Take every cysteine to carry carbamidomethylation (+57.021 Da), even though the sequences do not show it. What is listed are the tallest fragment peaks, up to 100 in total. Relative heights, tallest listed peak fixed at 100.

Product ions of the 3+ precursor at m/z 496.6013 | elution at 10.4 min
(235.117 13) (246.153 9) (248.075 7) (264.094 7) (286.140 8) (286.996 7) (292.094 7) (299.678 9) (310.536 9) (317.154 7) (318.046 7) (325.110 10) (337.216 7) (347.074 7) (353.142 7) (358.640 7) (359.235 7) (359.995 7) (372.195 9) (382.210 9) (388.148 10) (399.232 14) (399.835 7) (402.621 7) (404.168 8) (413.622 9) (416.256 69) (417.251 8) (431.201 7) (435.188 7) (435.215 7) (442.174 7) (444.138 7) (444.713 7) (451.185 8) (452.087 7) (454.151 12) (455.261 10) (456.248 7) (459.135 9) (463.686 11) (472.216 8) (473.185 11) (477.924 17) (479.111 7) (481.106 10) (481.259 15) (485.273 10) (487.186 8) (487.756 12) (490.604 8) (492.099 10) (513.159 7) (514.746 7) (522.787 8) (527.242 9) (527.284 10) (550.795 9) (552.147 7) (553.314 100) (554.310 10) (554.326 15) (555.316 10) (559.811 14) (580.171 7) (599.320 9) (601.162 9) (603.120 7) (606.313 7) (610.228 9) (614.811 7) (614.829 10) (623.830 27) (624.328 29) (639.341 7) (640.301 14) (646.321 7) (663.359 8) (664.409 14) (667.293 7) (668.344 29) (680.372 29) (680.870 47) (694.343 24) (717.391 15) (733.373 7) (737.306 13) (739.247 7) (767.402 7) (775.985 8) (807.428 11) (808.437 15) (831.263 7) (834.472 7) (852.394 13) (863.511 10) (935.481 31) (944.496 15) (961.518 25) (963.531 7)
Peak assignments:
ion	m/z
y2	246.153
y3	359.235
y4	416.256
y5	553.314
y6	668.344
y7	767.402
y9	961.518
y9++	481.259
y11++	623.830
y12++	680.372
b5	527.284
b9	935.481
y4-NH3	399.232
y9-NH3	944.496
y10-NH3++	550.795
y11-H2O++	614.829
prec-H2O+++	490.604
y11++ isotope	624.328
y12++ isotope	680.870
Peptide call: GALERPPVDHGLAR
P(correct): 99%
Chemical formula: C64H106N22O19
Error: -12.3 ppm
Matched intensity: 40%
Backbone bonds with an ion: 9 of 13
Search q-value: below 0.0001

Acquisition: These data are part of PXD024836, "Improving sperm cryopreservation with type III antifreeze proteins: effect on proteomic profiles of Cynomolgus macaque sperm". Enzyme used for proteolysis: trypsin. Spectra from timsTOF Pro.